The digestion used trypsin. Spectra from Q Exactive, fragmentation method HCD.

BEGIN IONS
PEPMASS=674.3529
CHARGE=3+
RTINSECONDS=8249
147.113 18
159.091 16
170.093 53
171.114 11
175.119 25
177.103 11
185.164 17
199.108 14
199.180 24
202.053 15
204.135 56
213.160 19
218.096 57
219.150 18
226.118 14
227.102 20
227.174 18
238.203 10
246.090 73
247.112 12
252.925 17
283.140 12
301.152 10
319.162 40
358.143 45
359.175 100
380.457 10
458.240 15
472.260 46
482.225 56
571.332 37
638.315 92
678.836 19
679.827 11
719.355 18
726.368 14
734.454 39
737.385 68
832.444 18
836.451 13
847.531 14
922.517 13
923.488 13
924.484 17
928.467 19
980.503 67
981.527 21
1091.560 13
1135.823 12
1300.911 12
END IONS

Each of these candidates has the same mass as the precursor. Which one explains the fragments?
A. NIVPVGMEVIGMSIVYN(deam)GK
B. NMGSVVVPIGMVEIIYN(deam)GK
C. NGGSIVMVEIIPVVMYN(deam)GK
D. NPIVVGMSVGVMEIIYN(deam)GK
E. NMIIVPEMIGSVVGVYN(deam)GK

Candidate E, NMIIVPEMIGSVVGVYN(deam)GK. Matched b and y ions stand at 4 for A, 5 for B, 4 for C, 4 for D and 14 for E.

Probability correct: 99%
Fragment annotation:
- 147.11: y1
- 171.11: int. IG
- 185.16: int. IV-CO
- 199.11: int. PE-CO
- 199.18: int. II-CO
- 204.14: y2
- 213.16: int. IV
- 218.10: a2
- 227.10: int. PE
- 227.17: int. II
- 246.09: b2
- 301.15: y3-H2O
- 319.16: y3
- 358.14: int. PEM
- 359.18: b3
- 472.26: b4
- 482.23: y4
- 571.33: b5
- 638.32: y6
- 737.39: y7
- 836.45: y8
- 923.49: y9
- 928.47: b8
- 980.50: y10